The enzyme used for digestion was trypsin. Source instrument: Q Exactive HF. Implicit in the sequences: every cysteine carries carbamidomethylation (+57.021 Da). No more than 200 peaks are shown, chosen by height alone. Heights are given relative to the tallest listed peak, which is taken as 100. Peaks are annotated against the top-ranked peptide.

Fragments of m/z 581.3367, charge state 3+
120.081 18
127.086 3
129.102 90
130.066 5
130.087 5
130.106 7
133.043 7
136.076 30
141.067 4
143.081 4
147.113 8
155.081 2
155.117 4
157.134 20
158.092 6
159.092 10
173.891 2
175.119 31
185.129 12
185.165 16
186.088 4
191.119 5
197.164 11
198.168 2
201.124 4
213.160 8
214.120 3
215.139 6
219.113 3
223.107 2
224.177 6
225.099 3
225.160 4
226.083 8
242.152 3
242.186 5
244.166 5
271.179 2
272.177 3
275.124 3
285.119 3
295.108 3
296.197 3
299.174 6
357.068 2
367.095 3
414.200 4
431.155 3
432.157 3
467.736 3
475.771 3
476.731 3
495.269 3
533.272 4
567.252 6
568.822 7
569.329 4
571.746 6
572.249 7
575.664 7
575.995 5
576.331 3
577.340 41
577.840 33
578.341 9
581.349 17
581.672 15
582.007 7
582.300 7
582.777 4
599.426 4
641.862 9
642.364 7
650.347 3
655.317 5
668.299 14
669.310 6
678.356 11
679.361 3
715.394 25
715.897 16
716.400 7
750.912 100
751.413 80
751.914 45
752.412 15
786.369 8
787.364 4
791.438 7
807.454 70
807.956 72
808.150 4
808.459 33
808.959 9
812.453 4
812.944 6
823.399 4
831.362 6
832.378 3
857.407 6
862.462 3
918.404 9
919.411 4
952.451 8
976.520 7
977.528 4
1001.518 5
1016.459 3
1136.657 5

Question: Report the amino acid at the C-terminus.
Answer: Arginine, i.e. R.

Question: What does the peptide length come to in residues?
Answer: The peptide is 15 residues long.

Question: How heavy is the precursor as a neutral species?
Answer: 1740.988 Da, found by subtracting 1.00728 from the m/z and multiplying the difference by 3.

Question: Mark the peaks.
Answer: y1 at 175.119 | y5 at 599.426 | y10 2+ at 577.340 | y11 2+ at 641.862 | y12 2+ at 715.394 | y13 2+ at 750.912 | y14 2+ at 807.454 | b2 at 242.186 | y1-NH3 at 158.092 | y2-NH3 at 271.179 | y10-NH3 2+ at 568.822 | b2-H2O at 224.177 | b2-NH3 at 225.160 | b3-NH3 at 296.197 | prec-NH3 3+ at 575.664 | int PG-CO at 127.086 | int PG at 155.081 | int LA-CO at 157.134 | int LA at 185.129 | int LV-CO at 185.165 | int AF-CO at 191.119 | int LV at 213.160 | int AF at 219.113 | Imm-F at 120.081 | y10-NH3 2+ isotope at 569.329 | prec-NH3 3+ isotope at 575.995 | prec-NH3 3+ 2nd isotope at 576.331 | y10 2+ isotope at 577.840 | y10 2+ 2nd isotope at 578.341 | y11 2+ isotope at 642.364 | y12 2+ isotope at 715.897 | y12 2+ 2nd isotope at 716.400 | y13 2+ isotope at 751.413 | y13 2+ 2nd isotope at 751.914 | y13 2+ 3rd isotope at 752.412 | y14 2+ isotope at 807.956 | y14 2+ 2nd isotope at 808.459 | y14 2+ 3rd isotope at 808.959

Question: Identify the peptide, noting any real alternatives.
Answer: KLAFEPGERDLVVLR, confident, 99%